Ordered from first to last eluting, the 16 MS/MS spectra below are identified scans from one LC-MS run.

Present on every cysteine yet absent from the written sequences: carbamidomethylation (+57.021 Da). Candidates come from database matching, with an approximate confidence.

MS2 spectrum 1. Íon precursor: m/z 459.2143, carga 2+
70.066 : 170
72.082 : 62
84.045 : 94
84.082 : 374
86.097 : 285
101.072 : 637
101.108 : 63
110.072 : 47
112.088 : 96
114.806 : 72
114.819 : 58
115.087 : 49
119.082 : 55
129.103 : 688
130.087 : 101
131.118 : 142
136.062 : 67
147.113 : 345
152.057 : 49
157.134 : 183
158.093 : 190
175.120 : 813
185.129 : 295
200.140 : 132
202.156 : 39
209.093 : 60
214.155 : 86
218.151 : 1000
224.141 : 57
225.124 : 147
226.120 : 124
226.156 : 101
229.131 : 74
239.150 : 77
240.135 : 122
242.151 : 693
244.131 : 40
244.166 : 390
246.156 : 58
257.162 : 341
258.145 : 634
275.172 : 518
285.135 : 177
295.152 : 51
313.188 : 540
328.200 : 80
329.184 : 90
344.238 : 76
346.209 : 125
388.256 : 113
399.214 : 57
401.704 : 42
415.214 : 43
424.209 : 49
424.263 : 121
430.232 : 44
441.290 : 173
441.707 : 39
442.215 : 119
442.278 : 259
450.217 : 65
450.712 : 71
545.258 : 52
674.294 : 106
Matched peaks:
y1	147.113
y2	244.166
y4	430.232
y5	545.258
y7++	401.704
b2	244.131
y1-H2O	129.103
y1-NH3	130.087
y2-H2O	226.156
b2-H2O	226.120
P immonium	70.066
E-H2O immonium	84.045
K-NH3 immonium	84.082
K immonium	101.108
Suggested sequence: DKEDGEPK (0.90)

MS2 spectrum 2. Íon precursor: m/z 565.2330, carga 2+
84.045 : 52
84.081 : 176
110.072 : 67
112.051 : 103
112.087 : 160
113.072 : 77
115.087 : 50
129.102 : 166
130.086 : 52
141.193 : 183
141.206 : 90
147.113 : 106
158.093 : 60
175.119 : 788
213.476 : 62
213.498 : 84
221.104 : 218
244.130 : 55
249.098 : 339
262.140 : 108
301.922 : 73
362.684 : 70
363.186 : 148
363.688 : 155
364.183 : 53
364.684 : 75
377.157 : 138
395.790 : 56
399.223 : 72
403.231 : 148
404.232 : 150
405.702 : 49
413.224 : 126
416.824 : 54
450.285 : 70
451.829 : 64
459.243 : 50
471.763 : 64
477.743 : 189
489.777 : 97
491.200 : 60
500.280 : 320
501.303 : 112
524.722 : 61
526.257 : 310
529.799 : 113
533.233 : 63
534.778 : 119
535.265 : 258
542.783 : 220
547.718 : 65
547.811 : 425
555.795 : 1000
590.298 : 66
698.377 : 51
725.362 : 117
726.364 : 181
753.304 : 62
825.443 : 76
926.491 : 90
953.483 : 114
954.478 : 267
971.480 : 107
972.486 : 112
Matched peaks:
y1	147.113
y2	262.140
y6	753.304
b2	249.098
b3	377.157
b4	491.200
y1-H2O	129.102
y1-NH3	130.086
y2-H2O	244.130
a1	84.045
a2	221.104
p-CH4SO++	533.233
K-NH3 immonium	84.081
H immonium	110.072
Suggested sequence: [Gln->pyro-Glu]-QHQNTM[Oxidation]EDK (0.90)

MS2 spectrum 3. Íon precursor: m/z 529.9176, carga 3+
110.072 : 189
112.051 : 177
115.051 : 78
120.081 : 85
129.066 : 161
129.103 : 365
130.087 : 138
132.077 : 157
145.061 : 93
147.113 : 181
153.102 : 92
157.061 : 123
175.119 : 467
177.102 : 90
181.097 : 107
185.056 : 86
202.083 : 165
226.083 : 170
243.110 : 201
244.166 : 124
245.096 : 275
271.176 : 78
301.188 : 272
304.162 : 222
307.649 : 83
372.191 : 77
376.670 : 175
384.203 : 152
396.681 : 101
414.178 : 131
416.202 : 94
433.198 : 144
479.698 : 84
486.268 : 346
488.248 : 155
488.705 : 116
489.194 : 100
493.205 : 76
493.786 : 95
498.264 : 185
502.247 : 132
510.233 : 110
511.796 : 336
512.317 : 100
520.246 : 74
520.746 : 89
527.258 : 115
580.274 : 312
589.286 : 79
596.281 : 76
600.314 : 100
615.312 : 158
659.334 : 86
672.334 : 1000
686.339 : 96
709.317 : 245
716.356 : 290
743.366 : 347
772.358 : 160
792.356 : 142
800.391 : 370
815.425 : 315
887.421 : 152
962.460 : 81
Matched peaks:
y1	147.113
y2	244.166
y3	301.188
y5	486.268
y6	615.312
y7	672.334
y8	743.366
y8++	372.191
y9	800.391
y10	887.421
b2	243.110
b5	414.178
b6	527.258
y1-H2O	129.103
y1-NH3	130.087
b2-NH3	226.083
b6-NH3	510.233
b7-H2O	596.281
Suggested sequence: NQGGGLSSSGAGEGQGPK (0.99)

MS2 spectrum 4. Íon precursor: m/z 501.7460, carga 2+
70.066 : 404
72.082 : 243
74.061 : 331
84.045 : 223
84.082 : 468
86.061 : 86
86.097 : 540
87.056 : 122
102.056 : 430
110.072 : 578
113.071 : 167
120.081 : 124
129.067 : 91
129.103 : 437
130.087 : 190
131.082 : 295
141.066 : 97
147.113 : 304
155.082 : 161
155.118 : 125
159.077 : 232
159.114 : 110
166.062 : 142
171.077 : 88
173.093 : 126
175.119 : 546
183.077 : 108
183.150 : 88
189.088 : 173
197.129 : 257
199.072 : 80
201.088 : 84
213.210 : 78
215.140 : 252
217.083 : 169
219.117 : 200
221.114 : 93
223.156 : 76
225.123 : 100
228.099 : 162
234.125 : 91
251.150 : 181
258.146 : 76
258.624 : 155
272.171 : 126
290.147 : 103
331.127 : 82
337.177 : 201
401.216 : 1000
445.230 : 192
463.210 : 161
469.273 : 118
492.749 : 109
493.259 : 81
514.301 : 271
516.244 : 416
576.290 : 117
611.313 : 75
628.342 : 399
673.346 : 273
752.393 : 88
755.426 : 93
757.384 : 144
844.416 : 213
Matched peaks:
y1	175.119
y3	401.216
y4	514.301
y5	628.342
y6	757.384
y7	844.416
b2	159.077
y5-NH3	611.313
b2-H2O	141.066
b3-H2O	228.099
a2	131.082
SEN internal	331.127
P immonium	70.066
T immonium	74.061
E-H2O immonium	84.045
L/I immonium	86.097
N immonium	87.056
E immonium	102.056
Suggested sequence: GTSENLPER (0.99)

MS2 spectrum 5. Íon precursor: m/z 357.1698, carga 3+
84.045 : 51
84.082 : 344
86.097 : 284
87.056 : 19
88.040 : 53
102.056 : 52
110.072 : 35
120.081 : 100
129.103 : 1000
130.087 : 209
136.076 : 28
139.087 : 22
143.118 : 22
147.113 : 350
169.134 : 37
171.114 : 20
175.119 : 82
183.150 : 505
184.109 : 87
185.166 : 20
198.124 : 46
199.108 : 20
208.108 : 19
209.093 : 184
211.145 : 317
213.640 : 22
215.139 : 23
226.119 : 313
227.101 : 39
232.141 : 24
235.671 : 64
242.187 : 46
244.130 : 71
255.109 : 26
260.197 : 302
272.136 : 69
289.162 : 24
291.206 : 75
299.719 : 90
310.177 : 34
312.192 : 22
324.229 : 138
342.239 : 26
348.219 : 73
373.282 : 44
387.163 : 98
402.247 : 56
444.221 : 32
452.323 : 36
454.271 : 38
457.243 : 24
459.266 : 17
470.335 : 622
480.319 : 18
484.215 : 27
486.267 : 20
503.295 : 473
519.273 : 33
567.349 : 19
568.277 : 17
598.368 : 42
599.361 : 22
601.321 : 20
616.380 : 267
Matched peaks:
y1	147.113
y2	310.177
y3	457.243
b2	272.136
b3	387.163
b4	484.215
y1-H2O	129.103
y1-NH3	130.087
y4-H2O	568.277
b2-NH3	255.109
a1	88.040
E-H2O immonium	84.045
K-NH3 immonium	84.082
E immonium	102.056
F immonium	120.081
Y immonium	136.076
Suggested sequence: DRDPEFYK (0.90)

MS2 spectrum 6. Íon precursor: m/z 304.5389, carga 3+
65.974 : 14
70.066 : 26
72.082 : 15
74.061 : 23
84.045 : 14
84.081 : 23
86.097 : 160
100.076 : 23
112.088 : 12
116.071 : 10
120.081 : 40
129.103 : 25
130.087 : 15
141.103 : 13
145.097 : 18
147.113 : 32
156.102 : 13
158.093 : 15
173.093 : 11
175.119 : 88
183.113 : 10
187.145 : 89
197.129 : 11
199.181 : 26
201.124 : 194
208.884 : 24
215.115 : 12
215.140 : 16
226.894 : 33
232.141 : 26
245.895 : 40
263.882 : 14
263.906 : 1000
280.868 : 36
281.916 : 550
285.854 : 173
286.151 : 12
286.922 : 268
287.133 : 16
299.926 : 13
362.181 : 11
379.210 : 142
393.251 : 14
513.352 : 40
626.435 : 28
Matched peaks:
y1	147.113
y1++	74.061
y4	513.352
y5	626.435
b2	173.093
y1-H2O	129.103
y1-NH3	130.087
a2	145.097
P immonium	70.066
K-NH3 immonium	84.081
L/I immonium	86.097
R-NH3 immonium	112.088
Suggested sequence: ATLIIRPK (0.90)

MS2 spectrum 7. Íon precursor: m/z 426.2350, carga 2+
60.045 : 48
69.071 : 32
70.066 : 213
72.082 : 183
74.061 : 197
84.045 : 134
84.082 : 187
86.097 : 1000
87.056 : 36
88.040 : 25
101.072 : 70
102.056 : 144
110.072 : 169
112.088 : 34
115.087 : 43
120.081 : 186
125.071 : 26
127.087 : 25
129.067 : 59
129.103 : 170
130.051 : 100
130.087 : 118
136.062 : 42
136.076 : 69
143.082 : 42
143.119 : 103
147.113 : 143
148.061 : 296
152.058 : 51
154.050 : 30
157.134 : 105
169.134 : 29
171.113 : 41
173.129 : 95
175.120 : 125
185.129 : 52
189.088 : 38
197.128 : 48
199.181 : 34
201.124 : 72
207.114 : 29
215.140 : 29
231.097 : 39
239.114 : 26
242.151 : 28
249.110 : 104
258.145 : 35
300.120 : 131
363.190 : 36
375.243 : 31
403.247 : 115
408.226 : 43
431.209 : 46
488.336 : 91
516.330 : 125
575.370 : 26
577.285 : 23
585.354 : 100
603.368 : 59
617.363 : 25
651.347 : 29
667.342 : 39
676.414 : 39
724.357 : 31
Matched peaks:
y1	148.061
y2	249.110
b3	403.247
b4	516.330
b5	603.368
y1-H2O	130.051
y2-H2O	231.097
y4-H2O	431.209
b5-H2O	585.354
a4	488.336
a5	575.370
LS-CO internal	173.129
ST internal	189.088
LS internal	201.124
S immonium	60.045
V immonium	72.082
T immonium	74.061
E-H2O immonium	84.045
L/I immonium	86.097
E immonium	102.056
R-NH3 immonium	112.088
F immonium	120.081
Suggested sequence: RVFLSTE (0.95)
Apparently also in the isolation window: AGIATHFVDSEK (3+), giving b2 129.067, y1 147.113, b3 242.151, y3 363.190, y5 577.285, y6 724.357

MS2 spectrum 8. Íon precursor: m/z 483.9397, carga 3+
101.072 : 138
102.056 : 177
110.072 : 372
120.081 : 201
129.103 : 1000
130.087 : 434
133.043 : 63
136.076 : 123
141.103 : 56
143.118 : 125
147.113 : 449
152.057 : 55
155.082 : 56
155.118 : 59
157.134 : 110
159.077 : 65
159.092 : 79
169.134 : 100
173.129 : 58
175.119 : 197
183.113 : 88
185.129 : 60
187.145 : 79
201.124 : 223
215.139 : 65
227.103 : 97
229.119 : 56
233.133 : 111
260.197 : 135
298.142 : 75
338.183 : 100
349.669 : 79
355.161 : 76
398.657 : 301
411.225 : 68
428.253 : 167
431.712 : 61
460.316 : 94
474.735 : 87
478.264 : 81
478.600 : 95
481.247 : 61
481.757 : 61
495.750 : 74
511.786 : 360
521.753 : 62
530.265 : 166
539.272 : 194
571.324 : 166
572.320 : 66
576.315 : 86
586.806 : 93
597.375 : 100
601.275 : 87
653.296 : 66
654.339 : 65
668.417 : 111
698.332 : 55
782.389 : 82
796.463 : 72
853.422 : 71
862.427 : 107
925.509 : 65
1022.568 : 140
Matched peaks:
y1	147.113
y2	260.197
y3++	187.145
y4	460.316
y5	597.375
y6	668.417
y7	796.463
y8	925.509
y9	1022.568
y9++	511.786
b4	428.253
b6	654.339
b9++	495.750
b10++	539.272
y1-H2O	129.103
y1-NH3	130.087
b2-NH3	183.113
b3-NH3	298.142
b4-NH3	411.225
b10-H2O++	530.265
b11-H2O++	586.806
p-NH3+++	478.264
SI-CO internal	173.129
SI internal	201.124
PE internal	227.103
DL internal	229.119
HSI internal	338.183
PEQ internal	355.161
Q immonium	101.072
E immonium	102.056
H immonium	110.072
p-NH3+++ 13C	478.600
Suggested sequence: KADLPEQAHSIIK (0.99)

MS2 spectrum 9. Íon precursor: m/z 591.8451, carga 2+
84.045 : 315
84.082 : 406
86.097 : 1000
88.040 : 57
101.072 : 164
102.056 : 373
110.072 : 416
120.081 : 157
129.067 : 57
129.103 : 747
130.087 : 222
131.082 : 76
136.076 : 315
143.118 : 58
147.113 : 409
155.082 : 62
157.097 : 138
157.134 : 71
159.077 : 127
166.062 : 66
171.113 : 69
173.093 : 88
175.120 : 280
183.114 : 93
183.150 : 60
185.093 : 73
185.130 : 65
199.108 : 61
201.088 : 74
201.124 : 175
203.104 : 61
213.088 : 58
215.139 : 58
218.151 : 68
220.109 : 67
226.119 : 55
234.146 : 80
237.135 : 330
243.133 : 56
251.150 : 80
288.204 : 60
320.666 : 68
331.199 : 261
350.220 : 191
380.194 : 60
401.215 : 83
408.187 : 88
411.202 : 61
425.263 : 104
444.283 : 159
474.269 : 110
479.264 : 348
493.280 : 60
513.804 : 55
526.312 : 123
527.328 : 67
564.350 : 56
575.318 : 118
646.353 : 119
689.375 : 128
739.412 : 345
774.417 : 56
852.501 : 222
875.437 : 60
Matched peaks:
y1	147.113
y2	234.146
y3	331.199
y4	444.283
y9++	513.804
b2	157.097
b5	527.328
b7	739.412
b8	852.501
y1-NH3	130.087
a2	129.103
K-NH3 immonium	84.082
L/I immonium	86.097
D immonium	88.040
Suggested sequence: GVITRPDLPSK (0.99)

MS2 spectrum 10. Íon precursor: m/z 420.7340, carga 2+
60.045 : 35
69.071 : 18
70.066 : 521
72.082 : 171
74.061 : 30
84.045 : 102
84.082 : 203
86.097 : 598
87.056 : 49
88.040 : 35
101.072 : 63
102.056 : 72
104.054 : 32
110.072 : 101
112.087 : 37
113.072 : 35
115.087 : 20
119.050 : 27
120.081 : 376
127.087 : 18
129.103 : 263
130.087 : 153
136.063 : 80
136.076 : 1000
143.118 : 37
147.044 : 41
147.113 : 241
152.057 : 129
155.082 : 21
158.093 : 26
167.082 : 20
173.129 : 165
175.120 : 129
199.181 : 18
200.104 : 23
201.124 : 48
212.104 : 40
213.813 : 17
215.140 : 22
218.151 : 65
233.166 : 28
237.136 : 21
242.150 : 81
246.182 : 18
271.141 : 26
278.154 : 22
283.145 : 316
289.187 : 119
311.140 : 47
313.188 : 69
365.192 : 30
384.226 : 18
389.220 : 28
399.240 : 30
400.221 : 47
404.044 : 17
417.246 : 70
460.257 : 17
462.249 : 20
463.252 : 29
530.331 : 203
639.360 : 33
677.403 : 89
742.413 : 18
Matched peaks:
y1	147.113
y2	218.151
y3	289.187
y4	417.246
y5	530.331
y6	677.403
b2	311.140
y1-H2O	129.103
y1-NH3	130.087
y2-NH3	201.124
y4-H2O	399.240
y4-NH3	400.221
a2	283.145
QA internal	200.104
LQ internal	242.150
QAA internal	271.141
LQA internal	313.188
LQAA internal	384.226
FLQ internal	389.220
FLQA internal	460.257
Q-NH3 immonium	84.045
K-NH3 immonium	84.082
L/I immonium	86.097
Q immonium	101.072
F immonium	120.081
Y immonium	136.076
Suggested sequence: YFLQAAK (0.99)

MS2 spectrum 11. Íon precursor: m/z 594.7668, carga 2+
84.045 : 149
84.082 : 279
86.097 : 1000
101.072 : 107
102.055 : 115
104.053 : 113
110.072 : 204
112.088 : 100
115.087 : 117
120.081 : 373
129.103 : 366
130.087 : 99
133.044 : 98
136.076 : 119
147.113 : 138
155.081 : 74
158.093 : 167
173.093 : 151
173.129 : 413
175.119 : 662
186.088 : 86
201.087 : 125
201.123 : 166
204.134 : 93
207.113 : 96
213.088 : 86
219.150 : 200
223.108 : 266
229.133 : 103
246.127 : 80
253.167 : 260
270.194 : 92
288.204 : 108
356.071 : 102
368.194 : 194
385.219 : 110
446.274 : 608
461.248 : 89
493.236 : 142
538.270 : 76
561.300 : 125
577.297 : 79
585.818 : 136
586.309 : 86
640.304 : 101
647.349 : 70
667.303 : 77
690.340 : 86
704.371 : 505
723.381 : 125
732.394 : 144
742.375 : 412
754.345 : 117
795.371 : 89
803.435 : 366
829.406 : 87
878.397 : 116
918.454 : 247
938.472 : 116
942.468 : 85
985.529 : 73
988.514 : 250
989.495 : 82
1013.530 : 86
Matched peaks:
y1	175.119
y5	493.236
y6	640.304
y7	754.345
b2	201.087
y1-NH3	158.093
a2	173.093
E-H2O immonium	84.045
E immonium	102.055
R-NH3 immonium	112.088
F immonium	120.081
Suggested sequence: AESFNFSSSGR (0.99)
Apparently also in the isolation window: SLGGAVGSVASGAR (2+), giving b2 201.123, y5 461.248, y7 647.349, y8 704.371, y9 803.435, y12 988.514

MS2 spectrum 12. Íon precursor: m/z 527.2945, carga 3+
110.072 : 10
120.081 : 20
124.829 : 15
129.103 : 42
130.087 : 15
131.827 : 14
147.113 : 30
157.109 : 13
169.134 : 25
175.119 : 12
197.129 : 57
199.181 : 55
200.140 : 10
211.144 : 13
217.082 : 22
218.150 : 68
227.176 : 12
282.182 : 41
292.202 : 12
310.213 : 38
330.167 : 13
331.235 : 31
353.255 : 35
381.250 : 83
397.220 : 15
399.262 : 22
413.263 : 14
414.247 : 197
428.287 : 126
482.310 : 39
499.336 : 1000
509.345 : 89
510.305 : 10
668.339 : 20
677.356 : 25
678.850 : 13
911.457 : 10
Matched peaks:
y1	147.113
y6	668.339
y8	911.457
y12++	677.356
b2	227.176
y1-H2O	129.103
y1-NH3	130.087
a2	199.181
H immonium	110.072
Suggested sequence: LISEILDKPHEASK (0.90)

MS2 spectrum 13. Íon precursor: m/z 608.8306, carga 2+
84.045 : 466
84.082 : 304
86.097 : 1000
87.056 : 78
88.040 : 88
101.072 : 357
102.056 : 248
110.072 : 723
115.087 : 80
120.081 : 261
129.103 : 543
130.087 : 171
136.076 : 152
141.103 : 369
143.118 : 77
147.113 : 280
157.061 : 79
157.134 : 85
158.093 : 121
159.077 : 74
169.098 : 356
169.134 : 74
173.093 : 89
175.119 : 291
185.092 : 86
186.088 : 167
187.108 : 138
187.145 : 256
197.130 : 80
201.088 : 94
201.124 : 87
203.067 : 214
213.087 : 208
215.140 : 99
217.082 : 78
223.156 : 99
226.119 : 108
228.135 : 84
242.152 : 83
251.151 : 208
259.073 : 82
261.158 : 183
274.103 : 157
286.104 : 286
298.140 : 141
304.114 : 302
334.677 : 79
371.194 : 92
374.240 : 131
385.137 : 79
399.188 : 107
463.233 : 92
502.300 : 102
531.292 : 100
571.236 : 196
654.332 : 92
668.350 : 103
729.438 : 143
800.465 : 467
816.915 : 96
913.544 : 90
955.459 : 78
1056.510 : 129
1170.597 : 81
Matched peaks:
y1	147.113
y2	261.158
y3	374.240
y4	502.300
y7	800.465
y8	913.544
b2	203.067
b3	304.114
y1-H2O	129.103
y1-NH3	130.087
b3-H2O	286.104
b4-H2O	399.188
Q-NH3 immonium	84.045
K-NH3 immonium	84.082
L/I immonium	86.097
N immonium	87.056
D immonium	88.040
Q immonium	101.072
Suggested sequence: SDTIANIQLNK (0.99)

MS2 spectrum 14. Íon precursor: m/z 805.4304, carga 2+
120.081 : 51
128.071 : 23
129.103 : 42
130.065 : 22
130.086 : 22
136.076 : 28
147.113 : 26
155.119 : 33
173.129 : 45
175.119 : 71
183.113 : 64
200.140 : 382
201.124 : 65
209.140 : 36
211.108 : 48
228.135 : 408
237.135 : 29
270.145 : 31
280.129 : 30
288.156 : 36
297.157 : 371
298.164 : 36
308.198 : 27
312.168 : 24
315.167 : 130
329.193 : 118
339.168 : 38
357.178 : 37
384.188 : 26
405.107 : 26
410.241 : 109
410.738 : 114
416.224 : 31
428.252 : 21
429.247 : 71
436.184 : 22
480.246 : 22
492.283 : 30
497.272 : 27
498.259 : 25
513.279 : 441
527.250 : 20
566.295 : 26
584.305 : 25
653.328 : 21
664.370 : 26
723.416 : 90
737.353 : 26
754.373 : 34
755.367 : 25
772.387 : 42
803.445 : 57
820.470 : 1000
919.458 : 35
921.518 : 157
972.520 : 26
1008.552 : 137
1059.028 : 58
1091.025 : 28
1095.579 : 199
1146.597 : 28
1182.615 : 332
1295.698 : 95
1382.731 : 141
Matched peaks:
y1	175.119
y3	329.193
y4	416.224
y5	513.279
y7	723.416
y8	820.470
y8++	410.738
y9	921.518
y10	1008.552
y11	1095.579
y12	1182.615
y13	1295.698
y14	1382.731
b2	228.135
b3	315.167
b4	428.252
y3-NH3	312.168
y8-NH3	803.445
b2-NH3	211.108
b3-H2O	297.157
b4-H2O	410.241
b5-H2O	497.272
b5-NH3	498.259
b6-H2O	584.305
b8-H2O	772.387
a2	200.140
LS-CO internal	173.129
LS-H2O internal	183.113
LS internal	201.124
SLS-H2O internal	270.145
SLS internal	288.156
PPL internal	308.198
PSPG internal	339.168
PPLPS internal	492.283
Suggested sequence: NLSLSSSTPPLPSPGR (0.99)

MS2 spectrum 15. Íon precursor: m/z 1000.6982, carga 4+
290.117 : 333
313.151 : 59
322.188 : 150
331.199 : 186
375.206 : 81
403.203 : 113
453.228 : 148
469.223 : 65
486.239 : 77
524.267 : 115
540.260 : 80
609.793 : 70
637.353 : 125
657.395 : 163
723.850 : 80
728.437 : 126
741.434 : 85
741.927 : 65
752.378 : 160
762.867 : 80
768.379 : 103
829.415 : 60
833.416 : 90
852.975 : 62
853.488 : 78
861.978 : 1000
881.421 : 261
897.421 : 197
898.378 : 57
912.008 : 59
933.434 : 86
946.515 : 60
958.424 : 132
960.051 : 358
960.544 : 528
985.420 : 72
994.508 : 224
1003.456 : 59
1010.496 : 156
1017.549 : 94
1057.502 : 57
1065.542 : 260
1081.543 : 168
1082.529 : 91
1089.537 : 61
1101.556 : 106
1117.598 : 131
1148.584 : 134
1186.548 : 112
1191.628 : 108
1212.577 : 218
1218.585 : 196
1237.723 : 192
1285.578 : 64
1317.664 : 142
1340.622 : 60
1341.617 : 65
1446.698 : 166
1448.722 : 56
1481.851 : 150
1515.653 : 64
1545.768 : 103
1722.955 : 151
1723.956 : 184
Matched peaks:
y2	322.188
y3	453.228
y4	524.267
y5	637.353
y6	752.378
y7	881.421
y8	994.508
y9	1065.542
y10	1212.577
y11	1340.622
y13++	762.867
b3	290.117
b4	403.203
b9	933.434
y10-CH4SO	1148.584
a4	375.206
PSQ internal	313.151
y11 13C	1341.617
Suggested sequence: M[Oxidation]AAISESNINLCGSHCGVSIGEDGPSQM[Oxidation]ALEDLAMFR (0.90)
Apparently also in the isolation window: FLPREEGPYEVEVTYDGVPVPGSPFPLEAVAPTKPSK (4+), giving y3 331.199, y6 657.395, y7 728.437, b9 1089.537, b10 1218.585, y12 1237.723, b12 1446.698, b13 1545.768, y17 1722.955

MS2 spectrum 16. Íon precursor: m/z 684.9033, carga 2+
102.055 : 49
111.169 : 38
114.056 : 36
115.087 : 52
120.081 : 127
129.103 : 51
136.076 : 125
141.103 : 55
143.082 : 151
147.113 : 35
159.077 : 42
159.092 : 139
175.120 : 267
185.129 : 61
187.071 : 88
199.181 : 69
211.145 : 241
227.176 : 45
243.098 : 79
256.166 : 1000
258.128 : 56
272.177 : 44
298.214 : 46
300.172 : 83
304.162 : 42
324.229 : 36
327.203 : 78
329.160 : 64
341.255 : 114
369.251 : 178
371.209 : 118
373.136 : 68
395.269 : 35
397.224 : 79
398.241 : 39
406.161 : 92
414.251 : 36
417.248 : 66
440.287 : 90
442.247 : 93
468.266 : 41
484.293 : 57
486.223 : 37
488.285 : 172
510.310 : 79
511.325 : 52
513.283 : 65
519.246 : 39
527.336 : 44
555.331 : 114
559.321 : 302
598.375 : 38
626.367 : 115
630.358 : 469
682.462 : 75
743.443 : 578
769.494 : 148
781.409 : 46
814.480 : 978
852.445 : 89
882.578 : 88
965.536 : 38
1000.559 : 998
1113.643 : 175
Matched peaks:
y1	175.120
y2	304.162
y3	417.248
y4	488.285
y5	559.321
y6	630.358
y7	743.443
y8	814.480
y9	1000.559
y10	1113.643
b2	143.082
b3	256.166
b4	369.251
b5	555.331
b6	626.367
a2	115.087
a4	341.255
a5	527.336
a6	598.375
AL internal	185.129
LL-CO internal	199.181
LL internal	227.176
LW-CO internal	272.177
ALL internal	298.214
LW internal	300.172
ALAA internal	327.203
LWA internal	371.209
WALA internal	442.247
ALLW internal	484.293
E immonium	102.055
W immonium	159.092
Suggested sequence: AALLWALAAALER (0.99)

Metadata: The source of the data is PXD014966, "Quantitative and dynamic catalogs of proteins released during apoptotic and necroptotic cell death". The sample is from Homo sapiens. Protein digestion was performed with trypsin. For these spectra the fragmentation method was HCD.